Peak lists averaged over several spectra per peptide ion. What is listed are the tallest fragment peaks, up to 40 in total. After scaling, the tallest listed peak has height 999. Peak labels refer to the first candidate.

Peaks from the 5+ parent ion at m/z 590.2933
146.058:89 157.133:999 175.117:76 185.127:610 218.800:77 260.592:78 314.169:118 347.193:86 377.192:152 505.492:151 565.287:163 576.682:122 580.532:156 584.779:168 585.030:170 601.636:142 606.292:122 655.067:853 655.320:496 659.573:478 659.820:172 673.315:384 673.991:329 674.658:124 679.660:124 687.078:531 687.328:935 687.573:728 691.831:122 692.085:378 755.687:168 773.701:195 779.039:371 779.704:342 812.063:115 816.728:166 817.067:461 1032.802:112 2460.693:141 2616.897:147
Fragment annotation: 157.13 (a2); 175.12 (y1); 185.13 (b2); 314.17 (b3); 601.64 (b14+++); 673.99 (y15+++); 773.70 (y18+++)
Peptide: ALEW(ox)LADIWWDDK(ox)KHYNPSLK(ox)DR, 25%; or ALEWLADIW(ox)WDDK(ox)KHYNPSLK(ox)DR, 25%; or ALEWLADIWW(ox)DDK(ox)KHYNPSLK(ox)DR, 25%; or ALEWLADIWWDDK(ox)KH(ox)YNPSLK(ox)DR, 15%
Too few site-determining ions to place the modification firmly.

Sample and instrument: Dissociation method: HCD.